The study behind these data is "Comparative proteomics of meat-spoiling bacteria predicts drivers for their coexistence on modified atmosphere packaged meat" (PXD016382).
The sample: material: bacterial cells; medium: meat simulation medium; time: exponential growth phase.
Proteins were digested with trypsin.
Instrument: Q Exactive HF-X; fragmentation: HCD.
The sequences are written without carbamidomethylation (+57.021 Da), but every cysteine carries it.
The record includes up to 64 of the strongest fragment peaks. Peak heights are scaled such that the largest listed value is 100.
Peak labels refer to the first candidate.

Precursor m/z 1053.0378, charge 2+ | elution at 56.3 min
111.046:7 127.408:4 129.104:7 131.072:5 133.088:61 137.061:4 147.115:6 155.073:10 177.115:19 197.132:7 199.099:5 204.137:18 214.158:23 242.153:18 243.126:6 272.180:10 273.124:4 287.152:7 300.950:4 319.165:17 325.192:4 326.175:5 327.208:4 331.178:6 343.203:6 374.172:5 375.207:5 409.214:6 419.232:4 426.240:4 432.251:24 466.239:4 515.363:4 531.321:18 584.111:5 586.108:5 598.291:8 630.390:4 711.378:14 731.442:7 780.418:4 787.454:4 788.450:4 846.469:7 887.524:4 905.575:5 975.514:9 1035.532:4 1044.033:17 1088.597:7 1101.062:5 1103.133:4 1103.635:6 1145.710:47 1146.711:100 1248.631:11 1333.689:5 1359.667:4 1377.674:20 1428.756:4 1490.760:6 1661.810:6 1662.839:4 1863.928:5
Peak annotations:
147.12  y_1
204.14  y_2
319.17  y_3
432.25  y_4
531.32  y_5
630.39  y_6
731.44  y_7
846.47  y_8
975.51  y_9
1088.60  y_10
1248.63  y_11
1377.67  y_12
1490.76  y_13
1863.93  y_17
242.15  b_2
343.20  b_3
129.10  y_1-H2O
1359.67  y_12-H2O
325.19  b_3-H2O
326.18  b_3-NH3
426.24  b_4-H2O
598.29  b_6-NH3
711.38  b_7-NH3
214.16  a_2
1044.03  precursor-H2O^2
273.12  internal TGN
374.17  internal TTGN
Likeliest peptide: QITTGNIECLEDTVVLDGK, probability 99%
Modifications: only the fixed ones | Error: +12.0 ppm | Protein match: N-acetylglucosamine-6-phosphate deacetylase (nagA, A0A7Z8CXP8) | Residues: 26-44 | Precursor neutral mass: 2104.061 Da